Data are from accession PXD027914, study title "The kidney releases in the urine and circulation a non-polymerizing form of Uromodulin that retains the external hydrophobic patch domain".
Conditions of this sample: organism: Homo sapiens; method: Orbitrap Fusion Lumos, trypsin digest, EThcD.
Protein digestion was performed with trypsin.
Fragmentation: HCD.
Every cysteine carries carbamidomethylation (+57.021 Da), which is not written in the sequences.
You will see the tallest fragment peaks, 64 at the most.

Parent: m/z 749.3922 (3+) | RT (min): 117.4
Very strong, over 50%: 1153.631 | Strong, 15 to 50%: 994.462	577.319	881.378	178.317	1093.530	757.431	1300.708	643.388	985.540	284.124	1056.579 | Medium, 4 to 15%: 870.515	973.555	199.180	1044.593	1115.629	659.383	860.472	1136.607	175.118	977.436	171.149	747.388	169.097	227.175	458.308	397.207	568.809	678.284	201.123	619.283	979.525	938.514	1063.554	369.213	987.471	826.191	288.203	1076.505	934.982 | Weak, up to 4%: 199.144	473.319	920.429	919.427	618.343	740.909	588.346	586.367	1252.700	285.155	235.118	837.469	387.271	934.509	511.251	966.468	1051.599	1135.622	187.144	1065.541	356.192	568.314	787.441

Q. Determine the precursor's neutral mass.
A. 2245.155 Da, i.e. (m/z − 1.00728) × 3.

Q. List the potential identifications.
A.
#1 KNFNDFDIVPADLNGQAVLR	99%

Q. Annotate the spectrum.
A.
169.097,internal PA
175.118,y1
284.124,internal PAD
285.155,internal LNG
288.203,y2
356.192,internal GQAV
387.271,y3
397.207,internal PADL
458.308,y4
511.251,internal PADLN
568.314,y11-18^2+
568.809,y11-17^2+
577.319,y11^2+
586.367,y5
618.343,y12-17^2+
619.283,b5
643.388,y6
740.909,y14^2+
757.431,y7
870.515,y8
881.378,b7
966.468,a8
977.436,b8-17
985.540,y9
994.462,b8
1056.579,y10
1065.541,a9
1076.505,b9-17
1093.530,b9
1135.622,y11-18
1136.607,y11-17
1153.631,y11
1252.700,y12
Another precursor seems to contribute: VVGGAAALLEEVAATK [z=2] - b2 199.144, y7 747.388, y8 860.472, y9 973.555, y10 1044.593, y11 1115.629, y14 1300.708